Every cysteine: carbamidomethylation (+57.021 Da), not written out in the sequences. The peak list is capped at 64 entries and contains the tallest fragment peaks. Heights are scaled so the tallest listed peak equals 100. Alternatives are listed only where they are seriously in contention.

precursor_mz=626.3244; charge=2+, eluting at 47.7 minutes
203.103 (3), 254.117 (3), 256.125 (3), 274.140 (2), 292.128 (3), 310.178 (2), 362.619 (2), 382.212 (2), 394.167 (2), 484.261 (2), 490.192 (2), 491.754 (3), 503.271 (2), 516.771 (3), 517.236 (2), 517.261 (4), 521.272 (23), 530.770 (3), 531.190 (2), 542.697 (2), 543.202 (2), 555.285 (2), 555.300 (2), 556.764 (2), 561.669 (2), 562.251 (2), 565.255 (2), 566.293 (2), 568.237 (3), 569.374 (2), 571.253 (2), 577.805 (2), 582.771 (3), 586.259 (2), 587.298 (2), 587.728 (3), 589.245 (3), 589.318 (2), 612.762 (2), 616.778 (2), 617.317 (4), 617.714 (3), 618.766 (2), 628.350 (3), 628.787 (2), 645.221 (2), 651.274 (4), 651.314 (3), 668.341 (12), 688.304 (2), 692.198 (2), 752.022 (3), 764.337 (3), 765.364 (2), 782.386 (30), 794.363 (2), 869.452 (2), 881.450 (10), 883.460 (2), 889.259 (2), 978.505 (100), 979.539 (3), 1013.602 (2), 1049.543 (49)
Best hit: TTAPVNFPNYK
Assignment confidence: secure
Mods: none | Precursor error: +3.8 ppm | Explained intensity: 67% | Bond coverage: 7 of 10 | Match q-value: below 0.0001 | Protein: Glucose-6-phosphate 1-dehydrogenase (zwf, A5FAH4) | Protein positions: 463-473 | Organism: Flavobacterium johnsoniae | Observed mass: 1250.634 Da | Residues the ladder does not order: P8-N9, Y10-K11
Fragment ions: {"b2": 203.103, "b3": 274.140, "y2": 310.178, "int APVN": 382.212, "y4": 521.272, "b6-H2O": 566.293, "parent-H2O++": 617.317, "y5-NH3": 651.314, "y5": 668.341, "y6-NH3": 765.364, "y6": 782.386, "y7": 881.450, "y8": 978.505, "y9": 1049.543}

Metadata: Sample: Flavobacterium johnsoniae. Experimental condition: medium: CYE medium. Digestion of the proteins employed trypsin. Acquisition instrument: timsTOF Pro.